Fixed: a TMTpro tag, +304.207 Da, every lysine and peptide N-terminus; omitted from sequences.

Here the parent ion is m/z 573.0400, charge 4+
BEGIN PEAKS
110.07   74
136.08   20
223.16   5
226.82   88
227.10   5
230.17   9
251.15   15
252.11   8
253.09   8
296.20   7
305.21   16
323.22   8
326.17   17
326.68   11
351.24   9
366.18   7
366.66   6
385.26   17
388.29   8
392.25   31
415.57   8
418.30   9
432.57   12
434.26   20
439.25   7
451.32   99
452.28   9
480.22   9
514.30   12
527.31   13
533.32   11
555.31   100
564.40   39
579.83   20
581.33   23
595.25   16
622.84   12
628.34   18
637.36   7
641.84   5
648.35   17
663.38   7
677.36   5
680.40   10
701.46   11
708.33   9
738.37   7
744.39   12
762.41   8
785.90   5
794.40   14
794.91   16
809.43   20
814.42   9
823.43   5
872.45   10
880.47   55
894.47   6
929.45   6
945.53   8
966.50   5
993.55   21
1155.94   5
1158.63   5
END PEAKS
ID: EFYQHLTHDWNEPLR (secure)
Modifications: only the fixed ones; Monoisotopic mass: 2288.1299 Da; Explained intensity: 22%; Backbone bonds with an ion: 9 of 14; Protein: Chaperone protein HtpG (htpG, P61184); Observed mass: 2288.131 Da; Residues whose order the peaks leave open: H5-H8, P13-R15
Peak identities:
385.26 y3
514.30 y4
628.34 y5
814.42 y6
929.45 y7
434.26 b1
581.33 b2
744.39 b3
872.45 b4
738.37 b9^2
110.07 immonium H
136.08 immonium Y
305.21 intact tag

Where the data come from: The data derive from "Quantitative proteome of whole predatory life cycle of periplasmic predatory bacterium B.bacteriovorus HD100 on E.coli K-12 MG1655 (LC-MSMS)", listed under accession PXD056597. Sample organism: Bdellovibrio bacteriovorus HD100. Sample conditions: strain: HD100 and K-12 MG1655; material: cell pellet; genotype: wild type; medium: Ca/HEPES buffer. The protease here was trypsin. MS instrument: Orbitrap Fusion Lumos.